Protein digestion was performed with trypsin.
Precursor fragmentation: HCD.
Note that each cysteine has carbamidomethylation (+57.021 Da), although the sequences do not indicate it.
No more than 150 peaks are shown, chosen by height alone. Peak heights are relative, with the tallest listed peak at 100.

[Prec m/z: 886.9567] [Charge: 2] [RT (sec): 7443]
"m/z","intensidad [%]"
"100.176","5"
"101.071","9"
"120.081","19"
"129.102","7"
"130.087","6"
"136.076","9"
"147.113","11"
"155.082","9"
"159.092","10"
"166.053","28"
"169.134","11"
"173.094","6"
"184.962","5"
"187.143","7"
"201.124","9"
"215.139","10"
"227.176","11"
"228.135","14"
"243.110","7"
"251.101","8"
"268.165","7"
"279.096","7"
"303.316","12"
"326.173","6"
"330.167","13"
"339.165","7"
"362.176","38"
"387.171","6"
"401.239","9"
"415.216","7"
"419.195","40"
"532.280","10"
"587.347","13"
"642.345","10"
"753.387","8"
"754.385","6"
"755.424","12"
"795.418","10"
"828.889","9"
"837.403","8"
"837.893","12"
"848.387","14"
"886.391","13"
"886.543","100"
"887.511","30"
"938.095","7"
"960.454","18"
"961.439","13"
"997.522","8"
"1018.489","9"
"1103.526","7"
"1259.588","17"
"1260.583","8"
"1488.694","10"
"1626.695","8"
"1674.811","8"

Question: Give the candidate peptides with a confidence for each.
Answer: ITDVVNIGIGGSDLGPVM[Oxidation]
Assignment confidence: 0.99

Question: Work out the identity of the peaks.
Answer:
y(1) 166.053
a(2) 187.143
y(2)-64 201.124
b(2) 215.139
internal-GIG 228.135
internal-LGP 268.165
b(3) 330.167
y(3) 362.176
internal-TDVV 415.216
y(4) 419.195
y(5) 532.280
b(6) 642.345
b(7) 755.424
b(8)-17 795.418
y(9) 848.387
y(11) 1018.489

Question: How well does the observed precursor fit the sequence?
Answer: Error in ppm: -2.1 (calculated m/z 886.9586).